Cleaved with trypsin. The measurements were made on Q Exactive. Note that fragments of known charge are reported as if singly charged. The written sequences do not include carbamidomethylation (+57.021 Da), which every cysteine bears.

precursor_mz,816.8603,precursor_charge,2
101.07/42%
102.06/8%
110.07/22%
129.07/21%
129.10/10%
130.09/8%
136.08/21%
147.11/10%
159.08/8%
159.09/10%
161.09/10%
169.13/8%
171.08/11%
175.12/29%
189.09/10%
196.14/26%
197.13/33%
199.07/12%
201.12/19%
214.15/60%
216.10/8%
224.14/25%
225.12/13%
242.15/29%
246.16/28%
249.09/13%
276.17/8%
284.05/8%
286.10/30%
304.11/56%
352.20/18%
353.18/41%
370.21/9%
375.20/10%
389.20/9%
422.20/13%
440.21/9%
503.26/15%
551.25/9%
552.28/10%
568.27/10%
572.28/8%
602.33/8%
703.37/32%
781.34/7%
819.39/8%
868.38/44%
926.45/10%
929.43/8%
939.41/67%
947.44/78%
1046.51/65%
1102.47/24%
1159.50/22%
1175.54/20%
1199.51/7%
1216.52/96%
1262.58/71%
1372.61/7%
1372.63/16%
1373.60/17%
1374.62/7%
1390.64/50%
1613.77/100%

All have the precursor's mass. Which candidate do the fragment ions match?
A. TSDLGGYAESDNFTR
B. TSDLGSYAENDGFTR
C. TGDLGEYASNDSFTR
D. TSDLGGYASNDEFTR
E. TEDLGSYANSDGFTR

Select D (TSDLGGYASNDEFTR). b and y ions matched to peaks: 9 for A, 6 for B, 3 for C, 11 for D and 2 for E.

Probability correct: 99%
Annotated peaks:
y1 175.12
y2 276.17
y4 552.28
y6 781.34
y7 868.38
y8 939.41
y9 1102.47
y10 1159.50
y11 1216.52
b2 189.09
b3 304.11
b2-H2O 171.08
b3-H2O 286.10
a2 161.09
imm(E) 102.06
imm(Y) 136.08